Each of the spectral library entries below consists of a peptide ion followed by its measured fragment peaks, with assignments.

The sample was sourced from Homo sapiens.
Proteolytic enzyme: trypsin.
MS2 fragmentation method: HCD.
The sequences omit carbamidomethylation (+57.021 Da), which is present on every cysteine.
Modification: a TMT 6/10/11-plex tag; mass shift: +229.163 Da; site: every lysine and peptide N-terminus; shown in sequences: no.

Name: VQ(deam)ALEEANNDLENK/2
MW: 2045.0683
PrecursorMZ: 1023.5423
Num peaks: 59
110.072 4
112.528 3
125.723 3
136.076 8
138.055 11
160.840 3
168.065 4
169.098 3
173.149 6
175.119 3
175.157 4
188.160 5
199.179 4
227.920 10
230.170 100 tag ion
286.102 3
301.244 27 a1
329.239 24 b1
376.276 20 y1
415.434 3
430.287 9 a2
458.282 30 b2
473.296 4 y2-NH3
477.323 4
486.272 3
490.320 28 y2
529.317 30 b3
614.405 4 a4
619.362 10 y3
642.404 20 b4
732.444 22 y4
734.841 3
743.441 4
771.444 24 b5
847.477 7 y5
872.509 3
900.489 14 b6
944.483 3 y6-NH3
961.525 5 y6
971.523 6 b7
972.528 8
1015.036 9 precursor-NH3(2+)
1015.530 20 precursor-NH3(2+)+i
1075.560 7 y7
1086.574 5
1146.595 10 y8
1275.630 4 y9
1297.624 9 b10-NH3
1314.636 6 b10
1315.637 15
1405.686 8
1428.723 6
1518.762 6
1557.761 4
1589.792 9
1718.855 10
1872.932 5
1889.940 8
1890.956 11
P(correct): 0.99

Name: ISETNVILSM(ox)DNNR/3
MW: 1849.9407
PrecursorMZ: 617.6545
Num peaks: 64
112.087 3 imm(R-NH3)
120.081 3
136.076 3
147.113 4
158.093 6 y1-NH3
159.092 5
173.129 2
175.119 21 y1
198.088 3 internal TN-H2O
199.181 4
200.139 4
216.098 5 internal TN
230.170 19 tag ion
234.145 4
272.137 3 y2-NH3
289.162 3 y2
298.685 3
303.177 3
315.260 6 a1
321.687 8
343.173 3
343.255 14 b1
376.275 5
378.709 4
386.178 4 y3-NH3
403.205 23 y3
430.287 10 b2
503.258 3
518.232 10 y4
531.333 5 a3
555.310 3
557.316 3
559.329 24 b3
575.251 3
600.359 4
601.268 6 y5-CH4SO
626.385 3
632.383 3 a4
642.366 14 b4-H2O
654.380 3
655.380 4
660.377 23 b4
665.267 5 y5
688.302 34 y6-CH4SO
730.399 3
746.425 15 a5
752.299 15 y6
756.410 7 b5-H2O
774.420 100 b5
783.375 3
784.371 3
801.385 41 y7-CH4SO
804.409 4
845.492 13 a6
865.383 13 y7
873.488 28 b6
914.469 14 y8-CH4SO
979.469 3
986.575 3 b7
987.578 4 b7+i
1076.567 3
1077.568 7
1078.553 4
1079.574 5
P(correct): 0.99